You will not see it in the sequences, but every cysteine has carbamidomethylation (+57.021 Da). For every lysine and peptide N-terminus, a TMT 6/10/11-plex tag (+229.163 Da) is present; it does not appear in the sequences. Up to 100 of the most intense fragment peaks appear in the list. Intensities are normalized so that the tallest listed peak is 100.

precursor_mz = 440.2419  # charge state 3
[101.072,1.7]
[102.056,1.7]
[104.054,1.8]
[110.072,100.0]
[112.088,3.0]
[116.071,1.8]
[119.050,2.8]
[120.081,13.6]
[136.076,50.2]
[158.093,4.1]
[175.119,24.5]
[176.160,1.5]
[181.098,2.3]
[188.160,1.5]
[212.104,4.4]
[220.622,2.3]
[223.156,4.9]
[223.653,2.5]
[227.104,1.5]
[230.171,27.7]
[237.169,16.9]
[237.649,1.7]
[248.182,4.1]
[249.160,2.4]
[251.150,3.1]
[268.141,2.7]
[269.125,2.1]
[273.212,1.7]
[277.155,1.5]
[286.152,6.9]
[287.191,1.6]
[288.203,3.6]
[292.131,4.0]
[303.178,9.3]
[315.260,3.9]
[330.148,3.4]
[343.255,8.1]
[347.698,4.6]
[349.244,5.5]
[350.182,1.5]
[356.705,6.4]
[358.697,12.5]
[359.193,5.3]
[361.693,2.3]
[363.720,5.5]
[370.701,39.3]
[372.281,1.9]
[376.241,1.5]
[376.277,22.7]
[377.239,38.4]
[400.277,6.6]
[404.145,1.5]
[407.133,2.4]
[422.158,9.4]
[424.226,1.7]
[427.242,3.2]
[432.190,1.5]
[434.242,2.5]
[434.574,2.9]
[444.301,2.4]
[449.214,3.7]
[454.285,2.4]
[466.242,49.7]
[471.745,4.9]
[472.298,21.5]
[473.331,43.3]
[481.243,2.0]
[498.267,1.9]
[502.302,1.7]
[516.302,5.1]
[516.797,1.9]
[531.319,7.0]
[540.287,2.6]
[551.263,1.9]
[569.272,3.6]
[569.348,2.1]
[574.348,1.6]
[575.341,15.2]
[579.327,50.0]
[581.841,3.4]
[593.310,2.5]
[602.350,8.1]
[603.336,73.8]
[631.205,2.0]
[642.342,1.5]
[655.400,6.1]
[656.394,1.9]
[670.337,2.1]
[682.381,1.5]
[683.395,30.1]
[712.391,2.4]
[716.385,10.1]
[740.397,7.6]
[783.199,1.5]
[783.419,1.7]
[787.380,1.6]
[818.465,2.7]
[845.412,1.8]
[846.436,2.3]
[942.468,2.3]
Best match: FPEHLYQR [99%]
Chemical formula: C59[13C]4H92N15[15N]O15
Theoretical neutral mass: 1317.7033 Da
Intensity explained: 65%
Bond coverage: 6 of 7
Taxon: Mus musculus
Measured neutral mass: 1317.704 Da
Order not fixed by the main ion series: P2-E3
Fragment annotation:
175.119  y1
303.178  y2
466.242  y3
579.327  y4
716.385  y5
358.697  y5^2+
471.745  y7^2+
377.239  b1
603.336  b3
740.397  b4
370.701  b4^2+
427.242  b5^2+
158.093  y1-NH3
286.152  y2-NH3
449.214  y3-NH3
350.182  y5-NH3^2+
361.693  b4-H2O^2+
349.244  a1
575.341  a3
434.242  precursor-H2O^3+
223.156  internal-HL-CO
227.104  internal-PE
249.160  internal-LY-CO
251.150  internal-HL
277.155  internal-LY
292.131  internal-YQ
101.072  Q immonium
102.056  E immonium
110.072  H immonium
112.088  R-NH3 immonium
120.081  F immonium
136.076  Y immonium
230.171  cleaved tag
434.574  precursor-H2O^3+ isotope

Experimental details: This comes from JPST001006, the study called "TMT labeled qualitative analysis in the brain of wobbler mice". Sample organism: Mus musculus. Experimental condition: material: brain; tmt mix: wobbler and wild type; fraction: 12. Protein cleavage by trypsin. The mass spectrometer was Q Exactive.